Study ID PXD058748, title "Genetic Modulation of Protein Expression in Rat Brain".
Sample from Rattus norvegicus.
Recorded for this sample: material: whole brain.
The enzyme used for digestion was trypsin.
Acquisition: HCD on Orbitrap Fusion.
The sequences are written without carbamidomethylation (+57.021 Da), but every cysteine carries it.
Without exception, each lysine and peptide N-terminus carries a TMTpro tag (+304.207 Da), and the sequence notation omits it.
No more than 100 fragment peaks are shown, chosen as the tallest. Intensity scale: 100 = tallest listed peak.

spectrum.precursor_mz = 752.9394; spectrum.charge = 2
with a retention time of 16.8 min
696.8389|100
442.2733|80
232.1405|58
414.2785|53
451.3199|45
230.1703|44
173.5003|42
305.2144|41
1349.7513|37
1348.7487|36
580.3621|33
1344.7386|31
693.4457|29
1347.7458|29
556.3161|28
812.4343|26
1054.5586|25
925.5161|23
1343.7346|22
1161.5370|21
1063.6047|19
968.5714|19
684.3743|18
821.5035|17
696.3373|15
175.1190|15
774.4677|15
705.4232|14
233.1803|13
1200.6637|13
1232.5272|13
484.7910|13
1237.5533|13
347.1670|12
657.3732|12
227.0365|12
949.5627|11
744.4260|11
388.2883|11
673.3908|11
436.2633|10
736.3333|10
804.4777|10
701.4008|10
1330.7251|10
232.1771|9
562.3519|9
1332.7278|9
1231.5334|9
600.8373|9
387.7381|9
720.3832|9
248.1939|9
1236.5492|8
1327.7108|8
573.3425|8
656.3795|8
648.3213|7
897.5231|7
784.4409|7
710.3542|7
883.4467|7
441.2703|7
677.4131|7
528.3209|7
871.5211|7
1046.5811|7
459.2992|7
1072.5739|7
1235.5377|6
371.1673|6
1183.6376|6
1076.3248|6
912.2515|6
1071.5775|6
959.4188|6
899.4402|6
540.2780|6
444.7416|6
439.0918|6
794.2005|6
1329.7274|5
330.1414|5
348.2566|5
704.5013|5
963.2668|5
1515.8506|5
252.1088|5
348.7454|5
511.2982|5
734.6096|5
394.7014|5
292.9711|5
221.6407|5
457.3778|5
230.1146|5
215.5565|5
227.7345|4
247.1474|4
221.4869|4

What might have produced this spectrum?
HNQQLEK (99%)

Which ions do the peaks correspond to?
- 451.32: y1 +K
- 580.36: y2 +E
- 693.45: y3 +L
- 821.50: y4 +Q
- 949.56: y5 +Q
- 1063.60: y6 +N
- 442.27: b1 +H
- 556.32: b2 +N
- 684.37: b3 +Q
- 812.43: b4 +Q
- 925.52: b5 +L
- 1054.56: b6 +E
- 562.35: y2-H2O
- 804.48: y4-NH3
- 1046.58: y6-NH3
- 414.28: a1
- 528.32: a2
- 656.38: a3
- 784.44: a4
- 897.52: a5
- 744.43: precursor-NH3++
- 371.17: int(NQQ)
- 305.21: tag ion

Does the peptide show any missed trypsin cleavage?
Zero.

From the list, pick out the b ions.
b1, b2, b3, b4, b5 and b6.